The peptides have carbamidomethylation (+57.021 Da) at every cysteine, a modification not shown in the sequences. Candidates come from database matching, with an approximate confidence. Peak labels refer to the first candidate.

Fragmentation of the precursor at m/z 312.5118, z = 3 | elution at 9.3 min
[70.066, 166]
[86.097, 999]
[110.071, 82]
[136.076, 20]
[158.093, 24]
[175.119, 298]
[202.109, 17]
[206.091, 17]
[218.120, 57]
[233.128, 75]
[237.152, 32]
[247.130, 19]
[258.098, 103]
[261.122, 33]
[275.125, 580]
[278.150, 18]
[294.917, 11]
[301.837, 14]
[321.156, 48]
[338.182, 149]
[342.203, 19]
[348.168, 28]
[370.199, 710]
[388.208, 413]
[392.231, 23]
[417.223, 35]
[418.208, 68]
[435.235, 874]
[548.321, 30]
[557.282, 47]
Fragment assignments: imm P (70.066); imm L/I (86.097); imm H (110.071); imm Y (136.076); y(1)-NH3 (158.093); y(1) (175.119); y(3)^2 (218.120); internal PY-CO (233.128); a(2) (247.130); internal PY (261.122); b(2) (275.125); y(2)-NH3 (321.156); y(2) (338.182); b(3)-H2O (370.199); b(3) (388.208); y(3)-H2O (417.223); y(3)-NH3 (418.208); y(3) (435.235); y(4) (548.321)
Best hit: HHILPYR
Match probability: 0.99
Mods: none; Elemental formula: C44H66N14O9; Monoisotopic mass: 934.5137 Da; Mass error: -0.2 ppm; Source protein: FAS1 domain-containing protein (SMACR_01367, A0A8S8ZUV7); Protein positions: 182-188; Protein's organism: Sordaria macrospora; Neutral mass: 934.514 Da; Termini: one end was not made by the enzyme

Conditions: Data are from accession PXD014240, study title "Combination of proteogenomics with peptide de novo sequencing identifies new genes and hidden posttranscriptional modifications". Origin (species): Sordaria macrospora. Conditions of this sample: strain: R19027 (wild type); genotype: wild type; genome: PRJNA391581; material: mycelium; time: 7 days; medium: BMM liquid medium; method: trypsin digestion, pH 8. Proteins were cut into peptides with trypsin.